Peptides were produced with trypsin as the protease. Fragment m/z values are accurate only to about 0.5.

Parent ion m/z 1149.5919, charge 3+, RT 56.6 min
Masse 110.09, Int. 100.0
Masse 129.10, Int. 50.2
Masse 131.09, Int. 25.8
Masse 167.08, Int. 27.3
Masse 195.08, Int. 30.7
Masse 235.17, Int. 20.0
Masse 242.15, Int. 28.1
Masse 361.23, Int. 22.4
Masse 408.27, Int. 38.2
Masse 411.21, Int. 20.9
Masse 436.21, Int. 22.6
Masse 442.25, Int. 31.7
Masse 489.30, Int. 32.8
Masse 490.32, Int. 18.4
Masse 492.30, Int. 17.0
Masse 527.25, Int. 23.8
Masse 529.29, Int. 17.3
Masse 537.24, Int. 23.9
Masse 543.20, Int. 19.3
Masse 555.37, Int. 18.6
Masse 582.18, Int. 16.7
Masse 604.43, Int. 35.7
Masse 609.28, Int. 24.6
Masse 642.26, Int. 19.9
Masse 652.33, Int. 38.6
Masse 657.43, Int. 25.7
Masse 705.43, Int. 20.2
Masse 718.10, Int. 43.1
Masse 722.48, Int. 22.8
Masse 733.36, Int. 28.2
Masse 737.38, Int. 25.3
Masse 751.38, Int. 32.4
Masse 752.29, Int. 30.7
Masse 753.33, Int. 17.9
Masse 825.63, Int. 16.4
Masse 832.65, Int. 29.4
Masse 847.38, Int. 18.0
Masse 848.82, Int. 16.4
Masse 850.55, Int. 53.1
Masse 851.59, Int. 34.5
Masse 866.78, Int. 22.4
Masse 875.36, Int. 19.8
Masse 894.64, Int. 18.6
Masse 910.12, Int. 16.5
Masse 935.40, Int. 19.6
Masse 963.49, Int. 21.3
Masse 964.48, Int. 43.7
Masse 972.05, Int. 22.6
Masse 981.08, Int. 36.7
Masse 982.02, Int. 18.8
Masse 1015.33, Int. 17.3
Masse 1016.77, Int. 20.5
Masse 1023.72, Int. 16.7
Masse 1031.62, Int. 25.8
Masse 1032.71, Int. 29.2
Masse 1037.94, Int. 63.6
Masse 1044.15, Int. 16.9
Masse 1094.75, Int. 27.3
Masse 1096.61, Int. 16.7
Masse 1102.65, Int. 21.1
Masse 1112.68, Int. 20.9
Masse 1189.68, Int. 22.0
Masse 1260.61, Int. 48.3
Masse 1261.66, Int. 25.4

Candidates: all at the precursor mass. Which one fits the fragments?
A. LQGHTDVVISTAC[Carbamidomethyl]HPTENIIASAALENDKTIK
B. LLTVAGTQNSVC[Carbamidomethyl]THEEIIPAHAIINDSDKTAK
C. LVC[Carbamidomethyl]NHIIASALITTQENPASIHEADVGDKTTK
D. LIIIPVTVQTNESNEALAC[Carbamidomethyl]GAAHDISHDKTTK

Answer: A
Tally of matched b and y ions: 22 for A, 2 for B, 4 for C and 2 for D.

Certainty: 99%
Assigned peaks: 110.09 = immonium H, 129.10 = y1-H2O, 242.15 = b2, 361.23 = y3, 408.27 = a4, 436.21 = b4, 489.30 = y4, 537.24 = b5, 604.43 = y5, 652.33 = b6, 733.36 = b7-H2O, 751.38 = b7, 847.38 = y7, 850.55 = b8 or b16-H2O²⁺, 963.49 = b9, 964.48 = y18²⁺, 972.05 = b18-H2O²⁺, 981.08 = b18²⁺, 1031.62 = y9, 1037.94 = b19²⁺, 1102.65 = y10, 1189.68 = y11, 1260.61 = y12, 1261.66 = y12 M+1